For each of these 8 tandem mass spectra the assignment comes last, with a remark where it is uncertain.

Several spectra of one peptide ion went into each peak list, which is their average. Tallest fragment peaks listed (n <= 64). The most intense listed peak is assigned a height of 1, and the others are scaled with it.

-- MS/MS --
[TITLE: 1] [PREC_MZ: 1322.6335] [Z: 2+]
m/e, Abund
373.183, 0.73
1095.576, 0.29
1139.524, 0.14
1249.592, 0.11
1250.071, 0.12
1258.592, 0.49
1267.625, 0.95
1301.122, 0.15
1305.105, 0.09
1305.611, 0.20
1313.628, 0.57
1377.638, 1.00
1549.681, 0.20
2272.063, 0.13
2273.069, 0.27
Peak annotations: 1095.58 -> y10+; 1267.63 -> y12+; 2272.06 -> y22+; 373.18 -> b3+; 1377.64 -> b13+; 1549.68 -> b15+; 1313.63 -> parent-H2O++; 2273.07 -> y22+ isotope
Suggested sequence: RTDAQNTAAYIGN(+0.98)GDRAETYTGGLK
Conf.: toss-up, 60%

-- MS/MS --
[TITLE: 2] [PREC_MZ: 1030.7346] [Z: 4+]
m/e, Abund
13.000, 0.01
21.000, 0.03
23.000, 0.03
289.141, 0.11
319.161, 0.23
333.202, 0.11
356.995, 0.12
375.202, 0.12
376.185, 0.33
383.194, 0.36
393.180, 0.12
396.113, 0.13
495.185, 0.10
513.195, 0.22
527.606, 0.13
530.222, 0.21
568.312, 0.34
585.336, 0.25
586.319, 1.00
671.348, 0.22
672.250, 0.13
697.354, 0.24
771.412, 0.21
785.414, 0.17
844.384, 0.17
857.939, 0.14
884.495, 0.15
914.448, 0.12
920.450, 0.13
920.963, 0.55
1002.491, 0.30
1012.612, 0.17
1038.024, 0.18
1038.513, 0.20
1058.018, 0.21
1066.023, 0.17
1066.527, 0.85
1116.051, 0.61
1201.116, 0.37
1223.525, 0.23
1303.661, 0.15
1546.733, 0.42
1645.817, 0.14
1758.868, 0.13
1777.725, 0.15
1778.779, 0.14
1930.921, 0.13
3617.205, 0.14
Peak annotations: 319.16 -> y3+; 376.19 -> y4+; 586.32 -> y6+; 785.41 -> y8+; 914.45 -> y9+; 920.96 -> y18++; 1002.49 -> y19++; 1038.02 -> y20++; 1066.53 -> y21++; 1116.05 -> y22++; 1201.12 -> y24++; 530.22 -> b6+; 844.38 -> b10+; 1223.53 -> b13+; 697.35 -> y7-NH3+; 1058.02 -> y21-NH3++; 513.20 -> b6-NH3+; 375.20 -> GFGI internal; 383.19 -> PLGN(+0.98) internal; 1038.51 -> y20++ isotope
Suggested sequence: SNGDGVGGSISYEYEGFGIVGAYGAADRTNLQEAQPLGN(+0.98)GK
Conf.: very likely, 90%
Mods: deamidation on N39 | Elemental formula: C177H267N49O65 | Monoisotopic mass: 4118.9094 Da | Backbone bonds with an ion: 14 of 40

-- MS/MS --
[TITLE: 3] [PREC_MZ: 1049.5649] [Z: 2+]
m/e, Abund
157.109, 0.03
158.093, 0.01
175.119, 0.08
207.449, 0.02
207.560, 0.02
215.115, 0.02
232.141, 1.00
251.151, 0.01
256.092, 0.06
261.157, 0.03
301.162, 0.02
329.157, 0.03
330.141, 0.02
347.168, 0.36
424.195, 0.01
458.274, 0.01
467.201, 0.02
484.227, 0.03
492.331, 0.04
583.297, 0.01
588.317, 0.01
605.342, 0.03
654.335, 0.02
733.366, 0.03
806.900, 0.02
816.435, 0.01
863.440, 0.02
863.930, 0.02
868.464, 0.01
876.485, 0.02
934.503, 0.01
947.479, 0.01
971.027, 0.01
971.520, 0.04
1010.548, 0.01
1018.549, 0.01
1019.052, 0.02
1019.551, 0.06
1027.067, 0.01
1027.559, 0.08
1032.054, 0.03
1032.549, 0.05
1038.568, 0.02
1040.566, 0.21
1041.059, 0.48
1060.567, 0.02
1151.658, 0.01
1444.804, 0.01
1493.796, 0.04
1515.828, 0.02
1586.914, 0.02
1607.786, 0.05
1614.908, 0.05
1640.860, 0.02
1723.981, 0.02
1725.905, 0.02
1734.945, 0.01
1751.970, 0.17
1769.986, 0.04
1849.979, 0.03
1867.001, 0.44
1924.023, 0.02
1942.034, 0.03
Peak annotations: 175.12 -> y1+; 232.14 -> y2+; 347.17 -> y3+; 484.23 -> y4+; 583.30 -> y5+; 654.34 -> y6+; 868.46 -> y8+; 1038.57 -> y10+; 1151.66 -> y11+; 1493.80 -> y14+; 1640.86 -> y15+; 1942.03 -> y18+; 971.52 -> y18++; 458.27 -> b4+; 605.34 -> b5+; 816.44 -> b7+; 947.48 -> b8+; 1060.57 -> b9+; 1444.80 -> b13+; 1515.83 -> b14+; 1614.91 -> b15+; 1751.97 -> b16+; 876.49 -> b16++; 1867.00 -> b17+; 1924.02 -> b18+; 157.11 -> y1-H2O+; 158.09 -> y1-NH3+; 215.12 -> y2-NH3+; 329.16 -> y3-H2O+; 330.14 -> y3-NH3+; 467.20 -> y4-NH3+; 588.32 -> b5-NH3+; 1734.95 -> b16-NH3+; 1849.98 -> b17-NH3+; 1586.91 -> a15+; 1723.98 -> a16+; 1040.57 -> parent-H2O++; 1041.06 -> parent-NH3++; 261.16 -> IF internal
Suggested sequence: RSTIFPNMIGLTIAVHN(+0.98)GR
Conf.: near certain, 99%
Mods: deamidation on N17 | Elemental formula: C92H152N28O26S | Monoisotopic mass: 2097.1153 Da | Backbone bonds with an ion: 13 of 18

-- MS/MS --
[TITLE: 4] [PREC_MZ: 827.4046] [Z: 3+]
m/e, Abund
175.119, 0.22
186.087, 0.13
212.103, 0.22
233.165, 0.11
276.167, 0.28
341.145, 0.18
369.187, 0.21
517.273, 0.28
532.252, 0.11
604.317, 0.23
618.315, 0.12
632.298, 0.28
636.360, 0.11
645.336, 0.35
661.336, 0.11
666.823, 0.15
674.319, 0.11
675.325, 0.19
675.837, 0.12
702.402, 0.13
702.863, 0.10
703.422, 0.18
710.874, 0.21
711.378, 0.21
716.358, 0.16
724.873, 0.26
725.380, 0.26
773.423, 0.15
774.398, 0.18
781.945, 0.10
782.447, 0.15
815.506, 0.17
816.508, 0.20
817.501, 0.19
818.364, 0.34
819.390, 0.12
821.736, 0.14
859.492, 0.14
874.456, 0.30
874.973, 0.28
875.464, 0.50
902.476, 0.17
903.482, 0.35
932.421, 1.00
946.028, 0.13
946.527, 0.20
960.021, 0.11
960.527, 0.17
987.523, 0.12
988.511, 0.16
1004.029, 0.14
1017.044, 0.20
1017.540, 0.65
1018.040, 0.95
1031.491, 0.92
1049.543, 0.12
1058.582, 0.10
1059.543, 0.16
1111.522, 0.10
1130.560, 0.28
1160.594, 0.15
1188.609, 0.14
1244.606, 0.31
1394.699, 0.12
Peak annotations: 175.12 -> y1+; 517.27 -> y5+; 632.30 -> y6+; 932.42 -> y8+; 1031.49 -> y9+; 1130.56 -> y10+; 369.19 -> b3+; 532.25 -> b4+; 645.34 -> b5+; 773.42 -> b6+; 902.48 -> b7+; 1049.54 -> b8+; 618.32 -> b9++; 666.82 -> b10-H2O++; 821.74 -> parent-NH3+++
Suggested sequence: RPDYIKEFWN(+0.98)VVNWDEAAAR
Conf.: near certain, 99%
Mods: deamidation on N10 | Elemental formula: C114H162N30O33 | Monoisotopic mass: 2479.1921 Da | Backbone bonds with an ion: 13 of 19

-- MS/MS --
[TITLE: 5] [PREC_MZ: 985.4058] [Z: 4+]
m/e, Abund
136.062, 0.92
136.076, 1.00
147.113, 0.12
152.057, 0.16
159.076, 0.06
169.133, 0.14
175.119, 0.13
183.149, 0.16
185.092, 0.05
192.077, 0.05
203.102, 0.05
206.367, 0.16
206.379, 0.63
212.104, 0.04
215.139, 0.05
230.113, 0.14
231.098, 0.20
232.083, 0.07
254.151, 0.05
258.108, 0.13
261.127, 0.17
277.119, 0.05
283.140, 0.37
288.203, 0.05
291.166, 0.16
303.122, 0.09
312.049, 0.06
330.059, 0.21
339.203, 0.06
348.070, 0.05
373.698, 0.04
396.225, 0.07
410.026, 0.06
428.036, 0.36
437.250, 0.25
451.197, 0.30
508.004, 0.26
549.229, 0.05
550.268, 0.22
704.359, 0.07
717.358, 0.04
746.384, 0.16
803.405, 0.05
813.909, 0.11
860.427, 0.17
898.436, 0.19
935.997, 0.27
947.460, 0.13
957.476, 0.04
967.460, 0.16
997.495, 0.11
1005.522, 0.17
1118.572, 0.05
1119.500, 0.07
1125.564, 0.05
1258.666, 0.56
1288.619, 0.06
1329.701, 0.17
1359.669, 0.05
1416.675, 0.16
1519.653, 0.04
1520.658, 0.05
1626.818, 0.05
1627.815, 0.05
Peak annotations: 147.11 -> y1+; 291.17 -> y3+; 451.20 -> y4+; 550.27 -> y5+; 746.38 -> y7+; 373.70 -> y7++; 803.41 -> y8+; 860.43 -> y9+; 947.46 -> y10+; 1119.50 -> y12+; 159.08 -> b2+; 717.36 -> b7+; 212.10 -> GGP internal; 254.15 -> GPV internal; 283.14 -> PGQ internal; 396.23 -> PGQI internal; 136.08 -> imm Y
Suggested sequence: SAYPGQITSN(+0.98)M(+15.99)FC(+57.02)AGY(+79.97)LEGGKDSC(+57.02)QGDSGGPVVC(+57.02)SGK
Conf.: toss-up, 50%
Lower-ranked matches: SAYPGQITS(+79.97)N(+0.98)M(+15.99)FC(+57.02)AGYLEGGKDSC(+57.02)QGDSGGPVVC(+57.02)SGK, long shot, 15%; SAYPGQIT(+79.97)SN(+0.98)M(+15.99)FC(+57.02)AGYLEGGKDSC(+57.02)QGDSGGPVVC(+57.02)SGK, long shot, 10%; SAYPGQITSN(+0.98)M(+15.99)FC(+57.02)AGYLEGGKDS(+79.97)C(+57.02)QGDSGGPVVC(+57.02)SGK, long shot, 5%
The doubt is over which residue is modified.

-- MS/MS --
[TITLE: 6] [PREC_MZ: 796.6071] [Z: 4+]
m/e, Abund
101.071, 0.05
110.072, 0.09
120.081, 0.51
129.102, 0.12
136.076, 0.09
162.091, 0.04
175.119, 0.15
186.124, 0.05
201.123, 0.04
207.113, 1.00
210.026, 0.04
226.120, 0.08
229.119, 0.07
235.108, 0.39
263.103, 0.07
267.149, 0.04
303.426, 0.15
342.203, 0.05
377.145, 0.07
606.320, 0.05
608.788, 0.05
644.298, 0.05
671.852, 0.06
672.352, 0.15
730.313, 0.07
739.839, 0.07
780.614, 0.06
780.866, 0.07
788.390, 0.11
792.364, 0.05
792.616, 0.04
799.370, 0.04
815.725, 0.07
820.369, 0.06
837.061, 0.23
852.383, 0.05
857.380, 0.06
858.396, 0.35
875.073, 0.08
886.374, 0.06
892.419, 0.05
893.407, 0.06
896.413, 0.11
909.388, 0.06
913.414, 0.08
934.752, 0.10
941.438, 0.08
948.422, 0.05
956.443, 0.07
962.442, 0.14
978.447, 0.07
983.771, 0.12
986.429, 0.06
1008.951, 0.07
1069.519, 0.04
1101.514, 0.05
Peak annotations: 175.12 -> y1+; 857.38 -> y6+; 956.44 -> y7+; 608.79 -> y9++; 909.39 -> y14++; 1008.95 -> y16++; 858.40 -> y21+++; 896.41 -> y22+++; 934.75 -> y23+++; 983.77 -> y24+++; 235.11 -> b2+; 207.11 -> a2+; 780.61 -> parent-CH4SO++++; 226.12 -> PQ internal; 263.10 -> FD internal; 377.15 -> FDN internal; 101.07 -> imm Q; 120.08 -> imm F; 136.08 -> imm Y; 780.87 -> parent-CH4SO++++ isotope
Suggested sequence: SFFDNPQM(+15.99)ALAKDNEQDM(+15.99)IVKEM(+15.99)YDR
Conf.: very likely, 90%
Mods: oxidation on M8, oxidation on M18 and oxidation on M23 | Elemental formula: C135H207N35O48S3 | Monoisotopic mass: 3182.3995 Da | Backbone bonds with an ion: 10 of 25

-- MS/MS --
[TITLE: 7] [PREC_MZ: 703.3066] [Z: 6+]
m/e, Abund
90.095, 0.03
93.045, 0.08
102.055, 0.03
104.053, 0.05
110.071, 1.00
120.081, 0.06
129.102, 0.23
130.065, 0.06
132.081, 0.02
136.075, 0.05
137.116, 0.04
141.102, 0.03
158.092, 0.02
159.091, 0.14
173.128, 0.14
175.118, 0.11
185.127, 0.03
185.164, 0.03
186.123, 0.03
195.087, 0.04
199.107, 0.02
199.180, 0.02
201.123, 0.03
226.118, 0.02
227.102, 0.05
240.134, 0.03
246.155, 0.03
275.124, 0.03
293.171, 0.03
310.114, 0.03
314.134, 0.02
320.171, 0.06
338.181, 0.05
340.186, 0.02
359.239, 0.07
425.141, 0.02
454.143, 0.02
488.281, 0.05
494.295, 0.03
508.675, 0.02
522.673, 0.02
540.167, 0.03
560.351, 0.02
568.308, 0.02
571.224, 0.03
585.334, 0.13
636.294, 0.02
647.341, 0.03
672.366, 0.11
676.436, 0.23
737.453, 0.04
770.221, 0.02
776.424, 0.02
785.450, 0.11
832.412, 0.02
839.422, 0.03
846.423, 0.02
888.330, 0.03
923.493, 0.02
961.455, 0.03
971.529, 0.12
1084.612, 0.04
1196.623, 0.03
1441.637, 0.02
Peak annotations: 175.12 -> y1+; 246.16 -> y2+; 359.24 -> y3+; 488.28 -> y4+; 585.33 -> y5+; 293.17 -> y5++; 672.37 -> y6+; 785.45 -> y7+; 971.53 -> y8+; 1084.61 -> y9+; 201.12 -> b2+; 338.18 -> b3+; 158.09 -> y1-NH3+; 568.31 -> y5-NH3+; 320.17 -> b3-H2O+; 173.13 -> a2+; 185.13 -> IA internal; 195.09 -> HG internal; 199.11 -> PE-CO internal; 227.10 -> PE internal; 275.12 -> HH internal; 310.11 -> HGD internal; 314.13 -> SPE internal; 340.19 -> PEI internal; 425.14 -> HGDD internal; 102.06 -> imm E; 104.05 -> imm M; 110.07 -> imm H; 120.08 -> imm F; 159.09 -> imm W
Suggested sequence: SIHGDDDDHDHAEKSDEDHHHGDFNMHLWLSPEIAR
Conf.: very likely, 90%
Mods: none | Elemental formula: C178H252N56O63S | Monoisotopic mass: 4213.7957 Da | Backbone bonds with an ion: 11 of 35

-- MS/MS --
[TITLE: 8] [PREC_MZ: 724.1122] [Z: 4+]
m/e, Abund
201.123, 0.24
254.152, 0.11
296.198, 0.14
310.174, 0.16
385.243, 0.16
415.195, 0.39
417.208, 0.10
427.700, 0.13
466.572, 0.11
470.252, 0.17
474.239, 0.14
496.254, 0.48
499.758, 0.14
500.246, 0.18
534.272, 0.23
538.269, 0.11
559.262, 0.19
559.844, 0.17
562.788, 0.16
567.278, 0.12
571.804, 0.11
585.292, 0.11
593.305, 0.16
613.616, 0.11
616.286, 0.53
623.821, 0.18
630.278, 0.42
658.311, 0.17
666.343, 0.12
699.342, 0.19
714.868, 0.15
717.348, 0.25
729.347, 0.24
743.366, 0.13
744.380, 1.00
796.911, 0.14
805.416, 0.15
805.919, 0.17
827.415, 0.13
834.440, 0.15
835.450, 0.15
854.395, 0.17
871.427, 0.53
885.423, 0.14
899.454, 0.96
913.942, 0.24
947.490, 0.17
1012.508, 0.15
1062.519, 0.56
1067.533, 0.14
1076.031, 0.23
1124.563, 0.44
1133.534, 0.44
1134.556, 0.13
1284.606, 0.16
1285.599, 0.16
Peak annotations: 470.25 -> y3+; 630.28 -> y4+; 743.37 -> y5+; 871.43 -> y6+; 1067.53 -> y8+; 534.27 -> y8++; 1124.56 -> y9+; 562.79 -> y9++; 1284.61 -> y10+; 717.35 -> y18+++; 559.26 -> b5+; 616.29 -> b6+; 744.38 -> b7+; 593.31 -> b11++; 699.34 -> b13++; 466.57 -> b13+++; 805.42 -> b15++; 885.42 -> b16++; 913.94 -> b17++; 1076.03 -> b20++; 854.40 -> y6-NH3+; 427.70 -> y6-NH3++; 796.91 -> b15-NH3++; 254.15 -> GPV internal; 805.92 -> b15++ isotope; 1285.60 -> y10+ isotope
Suggested sequence: RMEAAGKPTN(+0.98)KPN(+0.98)LVC(+57.02)GPVQIC(+57.02)WHK
Conf.: near certain, 99%
Mods: deamidation on N10, deamidation on N13, carbamidomethylation on C16 and carbamidomethylation on C22 | Elemental formula: C125H201N37O36S3 | Monoisotopic mass: 2892.4197 Da | Backbone bonds with an ion: 12 of 24

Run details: The sample under study is from Escherichia coli. Peptide fragmentation: HCD.